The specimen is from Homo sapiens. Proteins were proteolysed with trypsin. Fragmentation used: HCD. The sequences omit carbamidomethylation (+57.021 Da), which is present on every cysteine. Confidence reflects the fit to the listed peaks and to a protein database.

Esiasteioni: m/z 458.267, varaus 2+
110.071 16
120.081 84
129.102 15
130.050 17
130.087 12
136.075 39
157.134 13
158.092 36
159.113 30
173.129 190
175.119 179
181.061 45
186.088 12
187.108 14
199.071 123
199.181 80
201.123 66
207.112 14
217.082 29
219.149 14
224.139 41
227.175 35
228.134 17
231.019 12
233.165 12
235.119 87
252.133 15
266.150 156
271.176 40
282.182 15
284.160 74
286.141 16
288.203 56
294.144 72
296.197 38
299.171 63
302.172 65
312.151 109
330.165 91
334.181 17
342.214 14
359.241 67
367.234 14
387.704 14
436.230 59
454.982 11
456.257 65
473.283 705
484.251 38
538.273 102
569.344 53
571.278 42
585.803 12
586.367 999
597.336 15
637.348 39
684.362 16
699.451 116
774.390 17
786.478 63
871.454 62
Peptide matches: {"[Acetyl]-SSLINALR": "99%"}
Molecular formula: C39H70N12O13 | Calculated mass: 914.5185 Da | Intensity explained: 70% | Bonds covered: 7 of 7 | Neutral mass: 914.519 Da | Residues the ladder does not order: none
Ions assigned: 586.367 = y5 | 473.283 = y4 | 173.129 = int(SL-CO) | 175.119 = y1 | 199.071 = b2-H2O | 699.451 = y6 | 330.165 = b3 | 199.181 = int(LI-CO) | 359.241 = y3 | 201.123 = int(SL) | 302.172 = a3 | 456.257 = y4-NH3 | 299.171 = int(INA) | 786.478 = y7 | 288.203 = y2 | 569.344 = y5-NH3 | 271.176 = y2-NH3 | 158.092 = y1-NH3 | 227.175 = int(LI) | 217.082 = b2 | 228.134 = int(IN) | 130.050 = b1 | 342.214 = y3-NH3 | 186.088 = int(NA)